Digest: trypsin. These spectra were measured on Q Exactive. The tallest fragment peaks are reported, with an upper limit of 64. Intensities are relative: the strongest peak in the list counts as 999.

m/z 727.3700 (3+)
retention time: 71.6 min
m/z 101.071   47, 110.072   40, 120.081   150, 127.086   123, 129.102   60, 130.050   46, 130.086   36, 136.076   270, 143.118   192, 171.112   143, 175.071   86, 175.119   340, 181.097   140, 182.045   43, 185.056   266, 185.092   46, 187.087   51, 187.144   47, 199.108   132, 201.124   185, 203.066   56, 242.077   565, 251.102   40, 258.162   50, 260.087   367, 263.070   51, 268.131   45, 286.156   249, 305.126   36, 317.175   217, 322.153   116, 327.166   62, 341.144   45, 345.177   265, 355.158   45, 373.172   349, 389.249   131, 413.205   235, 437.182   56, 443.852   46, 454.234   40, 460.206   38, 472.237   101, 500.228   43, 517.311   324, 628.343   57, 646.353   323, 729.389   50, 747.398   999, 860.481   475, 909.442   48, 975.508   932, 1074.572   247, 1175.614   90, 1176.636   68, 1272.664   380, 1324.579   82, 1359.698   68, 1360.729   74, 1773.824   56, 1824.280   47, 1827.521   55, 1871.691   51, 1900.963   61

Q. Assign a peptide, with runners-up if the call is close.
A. DSGIVWYSPTVDITEQTIR [99%]

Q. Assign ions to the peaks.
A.
ion	m/z
immonium Q	101.07
immonium Y	136.08
internal GI-CO	143.12
internal GI	171.11
a2	175.07
y1	175.12
internal PT-H2O	181.10
b2-H2O	185.06
internal SP	185.09
internal PT	199.11
internal TV	201.12
b2	203.07
b3-H2O	242.08
internal YS	251.10
b3	260.09
internal VW	286.16
a4	345.18
b4-H2O	355.16
b4	373.17
y3	389.25
internal PTVD	413.21
internal WYS	437.18
b5-H2O	454.23
internal TEQT	460.21
b5	472.24
y4	517.31
y5-H2O	628.34
y5	646.35
y6-H2O	729.39
y6	747.40
y7	860.48
y8	975.51
y9	1074.57
y10	1175.61
y11	1272.66
y12	1359.70
b16-H2O	1773.82

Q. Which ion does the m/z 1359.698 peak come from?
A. Peak at m/z 1359.698, assigned y12: the last 12 residues (SPTVDITEQTIR), charge 1+.

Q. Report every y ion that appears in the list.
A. y1, y3, y4, y5, y6, y7, y8, y9, y10, y11 and y12.

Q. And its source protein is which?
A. Outer membrane protein (FUT82_11225, A0A0B7GUJ8, Treponema phagedenis), residues 148 to 166.

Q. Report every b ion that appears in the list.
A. b2, b3, b4 and b5.